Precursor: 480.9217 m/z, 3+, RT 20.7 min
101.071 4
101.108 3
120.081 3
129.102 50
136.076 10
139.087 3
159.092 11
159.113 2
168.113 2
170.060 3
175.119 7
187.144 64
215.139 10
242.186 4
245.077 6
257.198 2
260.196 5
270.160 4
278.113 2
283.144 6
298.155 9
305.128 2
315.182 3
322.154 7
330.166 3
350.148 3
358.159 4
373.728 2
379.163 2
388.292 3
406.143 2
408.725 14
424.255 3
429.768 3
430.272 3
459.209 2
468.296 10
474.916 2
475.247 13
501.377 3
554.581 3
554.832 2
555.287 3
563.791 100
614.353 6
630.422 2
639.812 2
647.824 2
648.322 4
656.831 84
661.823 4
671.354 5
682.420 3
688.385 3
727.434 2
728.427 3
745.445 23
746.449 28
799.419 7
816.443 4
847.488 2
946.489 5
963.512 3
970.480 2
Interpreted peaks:
563.791 y(11)²⁺
656.831 y(12)²⁺
408.725 y(9)²⁺
475.247 prec-NH3³⁺
159.092 immonium W
136.076 immonium Y
298.155 b(2)-NH3
175.119 y(1)
322.154 internal WY-CO
799.419 y(9)-NH3
946.489 y(10)-NH3
671.354 y(7)-NH3
816.443 y(9)
648.322 y(12)-NH3²⁺
350.148 internal WY
963.512 y(10)
120.081 immonium F
101.108 a(1)
315.182 b(2)
688.385 y(7)
474.916 prec-H2O³⁺
647.824 y(12)-H2O²⁺
Leading candidate: KWYFGAGGSVGRR
Reliability: very strong, 99%
PTMs: none
Theoretical neutral mass: 1439.7422 Da
Error: +0.7 ppm
Share of listed intensity explained: 51%
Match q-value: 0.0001
Organism: Akkermansia muciniphila
Neutral mass: 1439.743 Da
Residues whose order the peaks leave open: G5-A6, G7-R12

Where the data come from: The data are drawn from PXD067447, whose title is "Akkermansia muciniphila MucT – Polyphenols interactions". Taxonomy: Akkermansia muciniphila ATCC BAA-835. Sample conditions: strain: MucT (ATCC BAA-835); material: cells; medium: basal medium; treatment: vehicle control; time: 21 h. Protein digestion was performed with trypsin. Instrument = Orbitrap Exploris 480; fragmentation = HCD.